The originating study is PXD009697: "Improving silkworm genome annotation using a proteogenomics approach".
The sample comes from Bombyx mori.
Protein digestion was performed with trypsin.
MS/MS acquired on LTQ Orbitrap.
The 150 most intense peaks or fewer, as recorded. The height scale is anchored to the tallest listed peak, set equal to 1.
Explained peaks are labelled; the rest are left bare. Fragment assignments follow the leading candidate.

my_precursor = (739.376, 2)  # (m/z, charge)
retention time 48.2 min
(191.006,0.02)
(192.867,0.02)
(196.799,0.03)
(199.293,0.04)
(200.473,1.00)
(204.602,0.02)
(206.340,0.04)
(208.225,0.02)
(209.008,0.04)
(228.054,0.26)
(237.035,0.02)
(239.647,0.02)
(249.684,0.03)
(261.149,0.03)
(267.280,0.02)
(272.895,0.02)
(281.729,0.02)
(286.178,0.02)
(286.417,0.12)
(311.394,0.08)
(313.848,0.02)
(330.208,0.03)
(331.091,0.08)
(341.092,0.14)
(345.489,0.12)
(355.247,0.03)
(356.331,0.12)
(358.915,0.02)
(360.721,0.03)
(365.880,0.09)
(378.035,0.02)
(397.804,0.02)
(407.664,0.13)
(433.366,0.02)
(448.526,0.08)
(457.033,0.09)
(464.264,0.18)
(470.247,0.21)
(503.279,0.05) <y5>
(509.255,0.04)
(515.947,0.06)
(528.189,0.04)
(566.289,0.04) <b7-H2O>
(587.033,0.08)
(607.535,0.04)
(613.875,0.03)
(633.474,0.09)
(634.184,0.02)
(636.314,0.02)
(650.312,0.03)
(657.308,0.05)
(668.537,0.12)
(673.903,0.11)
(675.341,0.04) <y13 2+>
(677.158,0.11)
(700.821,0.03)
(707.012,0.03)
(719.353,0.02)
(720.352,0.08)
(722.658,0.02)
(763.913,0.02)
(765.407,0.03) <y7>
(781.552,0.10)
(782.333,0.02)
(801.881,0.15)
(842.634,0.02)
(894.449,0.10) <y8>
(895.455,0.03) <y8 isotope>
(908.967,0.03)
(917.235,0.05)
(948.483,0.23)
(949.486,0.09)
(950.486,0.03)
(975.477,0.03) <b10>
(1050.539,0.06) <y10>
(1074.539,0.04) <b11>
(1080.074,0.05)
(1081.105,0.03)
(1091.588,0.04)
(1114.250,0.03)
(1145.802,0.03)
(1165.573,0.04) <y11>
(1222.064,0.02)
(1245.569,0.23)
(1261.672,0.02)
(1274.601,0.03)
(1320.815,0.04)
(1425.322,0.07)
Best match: GAIADGVEYVVEAGK, strong, 85%
Molecular formula: C65H104N16O23 | Calculated mass: 1476.7460 Da | Protein: Lipocalin/cytosolic fatty-acid binding domain-containing protein (A0A8R2AL08) | Protein positions: 221-235 | Protein's organism: Bombyx mori | Observed mass: 1476.737 Da | Order not fixed by the main ion series: G1-A2, I3-A4, G6-V7, Y9-V10, E12-K15